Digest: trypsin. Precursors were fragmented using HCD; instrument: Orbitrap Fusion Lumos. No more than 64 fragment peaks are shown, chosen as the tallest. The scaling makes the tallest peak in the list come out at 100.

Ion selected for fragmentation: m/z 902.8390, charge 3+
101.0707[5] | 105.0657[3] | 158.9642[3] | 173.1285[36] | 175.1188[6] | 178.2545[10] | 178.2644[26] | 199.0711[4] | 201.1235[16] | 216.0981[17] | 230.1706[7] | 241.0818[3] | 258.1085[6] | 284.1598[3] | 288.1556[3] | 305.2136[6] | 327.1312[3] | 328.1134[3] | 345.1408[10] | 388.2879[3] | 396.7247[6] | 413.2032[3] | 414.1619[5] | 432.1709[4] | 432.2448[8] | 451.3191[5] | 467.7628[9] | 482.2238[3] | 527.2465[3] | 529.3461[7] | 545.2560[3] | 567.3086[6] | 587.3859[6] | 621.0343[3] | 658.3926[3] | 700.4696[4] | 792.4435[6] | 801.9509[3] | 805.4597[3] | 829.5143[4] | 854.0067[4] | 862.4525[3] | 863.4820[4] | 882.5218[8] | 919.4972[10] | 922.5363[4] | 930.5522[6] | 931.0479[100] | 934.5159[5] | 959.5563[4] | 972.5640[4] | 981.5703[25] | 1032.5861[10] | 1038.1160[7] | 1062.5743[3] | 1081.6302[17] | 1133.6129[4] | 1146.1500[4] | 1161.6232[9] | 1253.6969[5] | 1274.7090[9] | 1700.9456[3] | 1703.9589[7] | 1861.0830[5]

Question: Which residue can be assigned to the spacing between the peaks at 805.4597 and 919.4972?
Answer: For a gap of 114.0375, the match is asparagine (N), with residue mass 114.0429.

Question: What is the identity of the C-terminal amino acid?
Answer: Arginine, R.

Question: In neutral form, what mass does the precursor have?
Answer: 2705.495 Da; that is (m/z − 1.00728) times 3.

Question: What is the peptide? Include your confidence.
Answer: TVSQESLTPGK[+304.2071]LEINFEQLLR (confidence 99%)

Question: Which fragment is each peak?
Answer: y1 = 175.12, y4 = 529.35, y5 = 658.39, y6 = 805.46, y7 = 919.50, y8 = 1032.59, y9 = 1161.62, y10 = 1274.71, y11(2+) = 854.01, y12(2+) = 882.52, y13 = 1861.08, y13(2+) = 931.05, y14(2+) = 981.57, y15(2+) = 1038.12, y16(2+) = 1081.63, y17(2+) = 1146.15, y19(2+) = 1253.70, b2 = 201.12, b3 = 288.16, b5 = 545.26, y13-17(2+) = 922.54, y14-18(2+) = 972.56, b5-18 = 527.25, a2 = 173.13, internal-SQ = 216.10, internal-QE = 258.11, internal-SQE-18 = 327.13, internal-SQE = 345.14, internal-SQES = 432.17, internal-PGK[+304.2071] = 587.39, internal-PGK[+304.2071]L = 700.47, internal-PGK[+304.2071]LE = 829.51, imm. Q = 101.07, tag ion = 305.21

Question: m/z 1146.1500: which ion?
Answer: You are looking at y17(2+) at m/z 1146.1500, which corresponds to the last 17 residues (ESLTPGKLEINFEQLLR), charge 2+.

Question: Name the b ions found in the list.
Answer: b2, b3 and b5.

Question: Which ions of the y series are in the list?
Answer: y1, y4, y5, y6, y7, y8, y9, y10, y11, y12, y13, y14, y15, y16, y17 and y19.

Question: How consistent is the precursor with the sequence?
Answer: m/z calculated: 902.8381. Resulting error: +1.0 ppm.